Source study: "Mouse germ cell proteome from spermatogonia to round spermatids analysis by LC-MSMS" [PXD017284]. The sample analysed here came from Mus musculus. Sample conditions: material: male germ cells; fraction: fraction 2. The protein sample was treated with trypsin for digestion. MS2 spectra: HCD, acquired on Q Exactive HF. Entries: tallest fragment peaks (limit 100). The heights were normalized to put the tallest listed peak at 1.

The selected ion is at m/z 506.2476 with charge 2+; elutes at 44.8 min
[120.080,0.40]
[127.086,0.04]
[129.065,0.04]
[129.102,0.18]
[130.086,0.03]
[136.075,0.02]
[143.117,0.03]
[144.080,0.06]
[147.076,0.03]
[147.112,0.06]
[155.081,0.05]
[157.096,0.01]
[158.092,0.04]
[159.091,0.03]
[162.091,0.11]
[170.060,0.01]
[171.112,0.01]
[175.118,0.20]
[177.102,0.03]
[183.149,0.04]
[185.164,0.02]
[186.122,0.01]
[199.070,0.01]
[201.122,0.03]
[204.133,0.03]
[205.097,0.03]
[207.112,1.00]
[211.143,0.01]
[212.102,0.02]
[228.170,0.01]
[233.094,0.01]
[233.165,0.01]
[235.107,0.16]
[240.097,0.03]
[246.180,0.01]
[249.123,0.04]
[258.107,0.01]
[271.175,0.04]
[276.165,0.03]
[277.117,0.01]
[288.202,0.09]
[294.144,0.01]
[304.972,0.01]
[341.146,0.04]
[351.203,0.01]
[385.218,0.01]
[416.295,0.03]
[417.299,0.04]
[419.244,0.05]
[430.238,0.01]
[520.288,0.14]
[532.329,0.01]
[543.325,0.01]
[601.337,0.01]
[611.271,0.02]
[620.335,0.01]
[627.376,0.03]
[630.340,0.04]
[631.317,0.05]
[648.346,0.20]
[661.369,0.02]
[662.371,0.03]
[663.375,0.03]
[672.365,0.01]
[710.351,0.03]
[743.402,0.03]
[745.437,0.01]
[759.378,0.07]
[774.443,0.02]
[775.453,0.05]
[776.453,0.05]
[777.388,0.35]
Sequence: SFEQTMLR (99%)
Modified residues: none
Molecular formula: C43H70N12O14S
Bond coverage: 6 of 7
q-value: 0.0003
Taxon: Mus musculus
Observed mass: 1010.481 Da
Order taken from the database: S1-F2
Peak identities:
a2+ 207.112
imm. F 120.080
y6+ 777.388
y1+ 175.118
y5+ 648.346
b2+ 235.107
y4+ 520.288
y2+ 288.202
y6-H2O+ 759.378
y5-NH3+ 631.317
y3+ 419.244
internal FE-CO 249.123
y2-NH3+ 271.175
y5-H2O+ 630.340
y1-NH3+ 158.092
internal EQ-H2O 240.097
internal TM 233.094
internal EQ 258.107
internal FE 277.117